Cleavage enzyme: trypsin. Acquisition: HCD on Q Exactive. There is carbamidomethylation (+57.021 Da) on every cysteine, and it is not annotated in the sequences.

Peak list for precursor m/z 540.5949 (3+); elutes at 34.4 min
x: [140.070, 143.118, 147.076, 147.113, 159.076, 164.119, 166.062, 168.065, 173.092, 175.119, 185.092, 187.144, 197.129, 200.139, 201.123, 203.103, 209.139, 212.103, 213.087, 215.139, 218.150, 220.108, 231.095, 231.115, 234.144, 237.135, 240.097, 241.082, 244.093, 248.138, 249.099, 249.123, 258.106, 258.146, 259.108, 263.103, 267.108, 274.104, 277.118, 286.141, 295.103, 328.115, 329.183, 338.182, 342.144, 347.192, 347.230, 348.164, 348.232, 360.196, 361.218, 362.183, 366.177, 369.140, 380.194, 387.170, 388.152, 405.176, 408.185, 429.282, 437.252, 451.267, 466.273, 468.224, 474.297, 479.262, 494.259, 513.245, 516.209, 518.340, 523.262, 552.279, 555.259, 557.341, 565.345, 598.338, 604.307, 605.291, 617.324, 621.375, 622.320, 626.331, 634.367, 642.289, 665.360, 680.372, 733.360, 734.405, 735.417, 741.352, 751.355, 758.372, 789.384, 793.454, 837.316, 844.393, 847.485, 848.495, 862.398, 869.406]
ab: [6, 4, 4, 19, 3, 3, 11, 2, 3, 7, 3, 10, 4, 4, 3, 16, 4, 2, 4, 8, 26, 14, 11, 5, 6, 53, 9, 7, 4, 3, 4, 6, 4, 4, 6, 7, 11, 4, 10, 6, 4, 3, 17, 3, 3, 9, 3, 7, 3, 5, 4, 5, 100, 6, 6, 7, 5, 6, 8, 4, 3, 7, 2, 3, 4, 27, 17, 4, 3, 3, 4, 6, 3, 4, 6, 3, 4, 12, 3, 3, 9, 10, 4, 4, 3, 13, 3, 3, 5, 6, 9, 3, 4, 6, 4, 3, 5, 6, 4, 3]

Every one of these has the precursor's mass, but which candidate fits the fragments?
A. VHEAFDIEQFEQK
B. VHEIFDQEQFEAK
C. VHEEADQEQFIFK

Answer: B

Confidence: high
Ion assignments: 147.11: y(1)+; 218.15: y(2)+; 347.19: y(3)+; 494.26: y(4)+; 622.32: y(5)+; 751.36: y(6)+; 237.14: b(2)+; 366.18: b(3)+; 479.26: b(4)+; 626.33: b(5)+; 741.35: b(6)+; 200.14: y(2)-H2O+; 201.12: y(2)-NH3+; 329.18: y(3)-H2O+; 604.31: y(5)-H2O+; 605.29: y(5)-NH3+; 862.40: y(7)-NH3+; 348.16: b(3)-H2O+; 209.14: a(2)+; 338.18: a(3)+; 451.27: a(4)+; 598.34: a(5)+; 240.10: int(QE-H2O); 244.09: int(DQ); 249.10: int(HE-H2O); 249.12: int(FE-CO); 258.11: int(QE); 259.11: int(FE-H2O); 263.10: int(FD); 267.11: int(HE); 277.12: int(FE); 362.18: int(HEI-H2O); 380.19: int(HEI); 405.18: int(EQF)